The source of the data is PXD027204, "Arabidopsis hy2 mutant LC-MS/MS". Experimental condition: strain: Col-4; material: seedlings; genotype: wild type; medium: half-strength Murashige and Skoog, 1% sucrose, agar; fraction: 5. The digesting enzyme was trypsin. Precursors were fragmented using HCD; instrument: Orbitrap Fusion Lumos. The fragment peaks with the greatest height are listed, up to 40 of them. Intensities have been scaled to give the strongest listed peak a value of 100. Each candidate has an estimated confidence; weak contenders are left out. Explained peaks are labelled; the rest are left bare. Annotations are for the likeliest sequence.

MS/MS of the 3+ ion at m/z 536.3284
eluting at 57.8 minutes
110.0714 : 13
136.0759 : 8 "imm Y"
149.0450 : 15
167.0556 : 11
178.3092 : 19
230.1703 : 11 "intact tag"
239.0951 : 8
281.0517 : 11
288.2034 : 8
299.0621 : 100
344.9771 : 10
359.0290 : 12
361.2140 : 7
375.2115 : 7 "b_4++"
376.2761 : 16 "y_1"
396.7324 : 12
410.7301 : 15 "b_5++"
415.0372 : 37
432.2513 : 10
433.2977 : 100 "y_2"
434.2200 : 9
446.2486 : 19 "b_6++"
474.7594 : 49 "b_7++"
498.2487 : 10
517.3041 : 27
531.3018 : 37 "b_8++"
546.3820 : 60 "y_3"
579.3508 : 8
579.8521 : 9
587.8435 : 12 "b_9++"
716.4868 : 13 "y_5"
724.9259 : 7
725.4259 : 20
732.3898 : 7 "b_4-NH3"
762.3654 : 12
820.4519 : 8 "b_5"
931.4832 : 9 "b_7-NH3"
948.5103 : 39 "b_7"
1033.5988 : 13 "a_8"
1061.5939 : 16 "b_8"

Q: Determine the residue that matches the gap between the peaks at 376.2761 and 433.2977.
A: Observed 57.0216, residue mass 57.0215, matched to glycine (G).

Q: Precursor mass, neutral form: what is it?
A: From (m/z − 1.00728) × 3 we get 1605.963 Da.

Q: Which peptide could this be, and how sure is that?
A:
* (tmt)-REAYAAGLLGK(tmt) - 0.99

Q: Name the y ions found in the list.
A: y1, y2, y3 and y5.